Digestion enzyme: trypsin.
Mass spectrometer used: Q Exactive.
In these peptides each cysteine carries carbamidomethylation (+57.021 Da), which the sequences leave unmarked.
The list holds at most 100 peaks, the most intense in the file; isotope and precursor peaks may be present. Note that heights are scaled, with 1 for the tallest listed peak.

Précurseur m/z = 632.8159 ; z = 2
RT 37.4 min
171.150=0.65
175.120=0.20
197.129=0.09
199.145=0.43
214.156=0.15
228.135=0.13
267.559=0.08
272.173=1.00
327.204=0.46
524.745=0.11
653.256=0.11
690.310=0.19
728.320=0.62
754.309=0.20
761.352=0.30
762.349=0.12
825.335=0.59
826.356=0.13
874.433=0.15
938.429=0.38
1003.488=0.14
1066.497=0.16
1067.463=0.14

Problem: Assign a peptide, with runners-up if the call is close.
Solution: VVQLATEM(+15.99)SDR [near certain, 99%]

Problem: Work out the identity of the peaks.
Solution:
a2+ 171.15
b3+ 327.20
b2+ 199.15
y8+ 938.43
y7-CH4SO+ 761.35
y1+ 175.12
y6+ 754.31
y6-CH4SO+ 690.31
y9+ 1066.50
y8-CH4SO+ 874.43
int VQ 228.14
y7-CH4SO+ iso1 762.35
y9-H2O++ 524.75
y5+ 653.26

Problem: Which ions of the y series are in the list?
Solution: y1, y5, y6, y8 and y9.